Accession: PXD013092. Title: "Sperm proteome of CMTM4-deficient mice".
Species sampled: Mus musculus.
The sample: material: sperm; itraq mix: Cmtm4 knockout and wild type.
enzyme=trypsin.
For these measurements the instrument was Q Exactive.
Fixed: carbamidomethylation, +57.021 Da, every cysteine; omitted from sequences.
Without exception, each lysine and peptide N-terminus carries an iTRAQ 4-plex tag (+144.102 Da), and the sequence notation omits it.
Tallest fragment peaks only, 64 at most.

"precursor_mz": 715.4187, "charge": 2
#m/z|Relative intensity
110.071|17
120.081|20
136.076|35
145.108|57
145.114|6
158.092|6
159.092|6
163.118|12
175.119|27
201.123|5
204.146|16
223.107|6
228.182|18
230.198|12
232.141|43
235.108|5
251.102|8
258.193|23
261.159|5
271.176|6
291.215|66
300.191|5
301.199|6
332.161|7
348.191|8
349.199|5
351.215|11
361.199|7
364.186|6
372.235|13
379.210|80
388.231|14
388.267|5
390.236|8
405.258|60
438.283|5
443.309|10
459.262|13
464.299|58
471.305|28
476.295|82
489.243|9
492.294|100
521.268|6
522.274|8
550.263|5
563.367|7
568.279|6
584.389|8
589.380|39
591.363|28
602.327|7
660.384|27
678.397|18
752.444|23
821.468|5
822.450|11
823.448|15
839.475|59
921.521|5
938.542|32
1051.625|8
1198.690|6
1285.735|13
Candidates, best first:
1) SFLVSYIANK | almost certain
Modified residues: only the fixed ones | Elemental formula: C62[13C]6H108N14[15N]2O17 | Explained intensity: 76% | Bonds covered: 9 of 9 | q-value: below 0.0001 | Source protein: Glutamine--tRNA ligase (Qars1, Q8BML9) | Position in protein: 70-79 | Taxon: Mus musculus | Residues the ladder does not order: none
What each peak is:
120.081 → immonium F
136.076 → immonium Y
145.108 → cleaved tag
204.146 → a1
223.107 → int SY-CO
232.141 → b1
251.102 → int SY
261.159 → int FL
291.215 → y1
300.191 → int LVS
348.191 → int YIA
351.215 → a2
361.199 → b2-H2O
364.186 → int SYI
379.210 → b2
388.231 → y2-NH3
405.258 → y2
464.299 → a3
476.295 → y3
492.294 → b3
563.367 → a4
589.380 → y4
591.363 → b4
660.384 → b5-H2O
678.397 → b5
752.444 → y5
821.468 → y6-H2O
822.450 → y6-NH3
823.448 → b6-H2O
839.475 → y6
921.521 → y7-NH3
938.542 → y7
1051.625 → y8
1198.690 → y9